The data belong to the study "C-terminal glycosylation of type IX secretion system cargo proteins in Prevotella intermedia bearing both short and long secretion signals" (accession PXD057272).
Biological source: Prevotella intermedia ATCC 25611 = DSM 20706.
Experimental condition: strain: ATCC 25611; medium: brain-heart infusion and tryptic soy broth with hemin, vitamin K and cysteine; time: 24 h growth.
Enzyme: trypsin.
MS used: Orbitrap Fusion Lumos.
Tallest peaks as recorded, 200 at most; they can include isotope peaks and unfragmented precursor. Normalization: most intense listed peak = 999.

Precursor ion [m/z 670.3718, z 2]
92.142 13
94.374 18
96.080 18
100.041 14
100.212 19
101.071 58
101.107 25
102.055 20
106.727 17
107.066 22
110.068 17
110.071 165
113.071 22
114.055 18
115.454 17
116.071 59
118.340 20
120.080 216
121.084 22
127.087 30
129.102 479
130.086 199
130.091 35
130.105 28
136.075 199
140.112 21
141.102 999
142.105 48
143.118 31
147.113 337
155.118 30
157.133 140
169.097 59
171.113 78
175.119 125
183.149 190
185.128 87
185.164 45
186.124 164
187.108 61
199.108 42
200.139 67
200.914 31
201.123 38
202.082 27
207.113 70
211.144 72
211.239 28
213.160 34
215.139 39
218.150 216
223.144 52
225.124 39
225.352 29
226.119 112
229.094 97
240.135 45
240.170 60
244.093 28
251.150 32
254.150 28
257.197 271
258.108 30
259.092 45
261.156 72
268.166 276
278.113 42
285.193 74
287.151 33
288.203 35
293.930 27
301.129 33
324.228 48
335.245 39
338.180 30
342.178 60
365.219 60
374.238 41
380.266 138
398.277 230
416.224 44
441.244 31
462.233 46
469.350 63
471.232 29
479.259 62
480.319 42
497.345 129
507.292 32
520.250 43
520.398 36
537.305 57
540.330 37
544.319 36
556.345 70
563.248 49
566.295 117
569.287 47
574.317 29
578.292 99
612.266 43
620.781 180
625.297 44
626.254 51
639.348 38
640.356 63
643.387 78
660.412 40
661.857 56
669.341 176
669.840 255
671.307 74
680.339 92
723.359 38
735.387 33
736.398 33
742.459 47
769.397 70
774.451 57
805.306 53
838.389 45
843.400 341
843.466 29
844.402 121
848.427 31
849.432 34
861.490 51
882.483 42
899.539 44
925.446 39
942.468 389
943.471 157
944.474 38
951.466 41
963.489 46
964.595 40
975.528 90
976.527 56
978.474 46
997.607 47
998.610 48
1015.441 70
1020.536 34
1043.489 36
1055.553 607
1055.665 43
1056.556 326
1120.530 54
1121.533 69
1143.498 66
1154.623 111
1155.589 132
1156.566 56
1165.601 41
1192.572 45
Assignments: 147.113 y1, 218.150 y2, 365.219 y3, 479.259 y4, 566.295 y5, 680.339 y6, 843.400 y7, 942.468 y8, 1055.553 y9, 1154.623 y10, 186.124 b1, 285.193 b2, 398.277 b3, 497.345 b4, 660.412 b5, 774.451 b6, 861.490 b7, 975.528 b8, 129.102 y1-H2O, 130.086 y1-NH3, 200.139 y2-H2O, 201.123 y2-NH3, 462.233 y4-NH3, 925.446 y8-NH3, 268.166 b2-NH3, 380.266 b3-H2O, 480.319 b4-NH3, 643.387 b5-NH3, 843.466 b7-H2O, 257.197 a2, 469.350 a4, 661.857 parent-NH3^2+, 185.164 int VI-CO, 202.082 int NS, 213.160 int VI, 278.113 int YN, 101.107 imm K, 120.080 imm F, 136.075 imm Y, 121.084 imm F isotope, 130.105 y1-H2O isotope, 844.402 y7 isotope, 943.471 y8 isotope, 944.474 y8 2nd isotope, 976.527 b8 isotope, 1056.556 y9 isotope
Putative IDs:
1) (cam)-KVIVYNSNFAK 0.45
2) K(cam)VIVYNSNFAK 0.45
Neutral mass: 1338.729 Da